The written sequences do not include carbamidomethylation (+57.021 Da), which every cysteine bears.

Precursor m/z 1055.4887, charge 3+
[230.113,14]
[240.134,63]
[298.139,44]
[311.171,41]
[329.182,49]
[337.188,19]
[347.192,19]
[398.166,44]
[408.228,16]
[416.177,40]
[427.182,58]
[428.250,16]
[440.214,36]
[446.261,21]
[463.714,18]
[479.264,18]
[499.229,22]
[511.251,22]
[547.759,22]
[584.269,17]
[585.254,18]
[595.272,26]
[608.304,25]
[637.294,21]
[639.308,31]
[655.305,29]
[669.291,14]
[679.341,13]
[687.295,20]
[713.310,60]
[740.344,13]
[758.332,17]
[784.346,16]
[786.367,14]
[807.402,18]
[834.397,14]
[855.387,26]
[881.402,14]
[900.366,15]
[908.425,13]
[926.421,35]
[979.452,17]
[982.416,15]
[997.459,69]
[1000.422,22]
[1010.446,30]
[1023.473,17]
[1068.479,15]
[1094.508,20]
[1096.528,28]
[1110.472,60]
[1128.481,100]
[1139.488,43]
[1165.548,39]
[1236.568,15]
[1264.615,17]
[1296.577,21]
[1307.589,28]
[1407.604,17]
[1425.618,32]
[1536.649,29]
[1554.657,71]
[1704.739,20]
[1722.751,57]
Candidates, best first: {"GEGTAPAASEEQPAEEPAPAAAEAQTDAAVGTAV": "90%"}
Modifications: none
Formula: C131H206N36O55
Theoretical neutral mass: 3163.4429 Da
Explained intensity: 58%
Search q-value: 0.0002
Source protein: Small ribosomal subunit protein uS2 (rpsB, Q0RDQ4)
Taxon: Frankia alni
Fragment matches:
230.11  GTA internal
240.13  APA internal
298.14  PAE internal
311.17  APAA internal
329.18  y4-H2O
337.19  PAPA internal
347.19  y4
398.17  b5-H2O
416.18  b5
427.18  PAEE internal
428.25  y5-H2O
440.21  PAAAE internal
446.26  y5
479.26  PAPAAA internal
511.25  PAAAEA internal
584.27  b7
585.25  PAASEE internal
595.27  PAEEPA internal
637.29  b8-H2O
655.31  b8
982.42  b11-H2O
1000.42  b11
1110.47  b12-H2O
1128.48  b12
1296.58  b14
1407.60  b15-H2O
1425.62  b15
1536.65  b16-H2O
1554.66  b16
1704.74  b18-H2O
1722.75  b18

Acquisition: Organism(s): Frankia alni ACN14a. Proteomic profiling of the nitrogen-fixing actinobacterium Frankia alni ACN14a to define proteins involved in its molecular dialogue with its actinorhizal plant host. The sample: strain: ACN14a. Proteolysis: trypsin. For these measurements the instrument was Q Exactive.